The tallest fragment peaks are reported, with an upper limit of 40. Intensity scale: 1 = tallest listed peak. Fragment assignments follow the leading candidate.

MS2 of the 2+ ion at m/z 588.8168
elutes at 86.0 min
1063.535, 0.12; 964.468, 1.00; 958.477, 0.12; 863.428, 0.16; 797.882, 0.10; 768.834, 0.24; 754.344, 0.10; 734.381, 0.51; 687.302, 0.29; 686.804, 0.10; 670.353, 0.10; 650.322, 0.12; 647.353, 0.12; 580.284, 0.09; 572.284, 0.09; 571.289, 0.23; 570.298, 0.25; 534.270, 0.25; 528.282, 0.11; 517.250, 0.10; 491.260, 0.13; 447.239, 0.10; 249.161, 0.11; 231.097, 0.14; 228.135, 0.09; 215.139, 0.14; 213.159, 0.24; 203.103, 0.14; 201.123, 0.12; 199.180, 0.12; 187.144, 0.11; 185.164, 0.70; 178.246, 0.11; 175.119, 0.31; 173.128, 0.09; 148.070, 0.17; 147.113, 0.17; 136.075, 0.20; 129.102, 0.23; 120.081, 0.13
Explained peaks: 147.113 [y1 +K], 447.239 [y3 +NW], 534.270 [y4 +S], 647.353 [y5 +I], 734.381 [y6 +S], 863.428 [y7 +E], 964.468 [y8 +T], 1063.535 [y9 +V], 213.159 [b2 +LV], 129.102 [y1-H2O], 517.250 [y4-NH3], 185.164 [a2], 173.128 [internal VT-CO], 201.123 [internal VT], 203.103 [internal TE-CO], 231.097 [internal TE]
Peptide candidates: {"LVTESISNWK": "very likely, 90%", "IVTESISNWK": "long shot, 5%"}
Formula: C53H85N13O17
Theoretical neutral mass: 1175.6186 Da
Error: +0.3 ppm
Intensity explained: 54%
Backbone bonds with an ion: 8 of 9
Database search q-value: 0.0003
Order taken from the database: N8-W9

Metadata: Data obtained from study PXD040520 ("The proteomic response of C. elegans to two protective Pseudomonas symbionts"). Sampled organism(s): Caenorhabditis elegans. Cleaved with trypsin. Fragmentation: HCD; instrument: Orbitrap Fusion Lumos.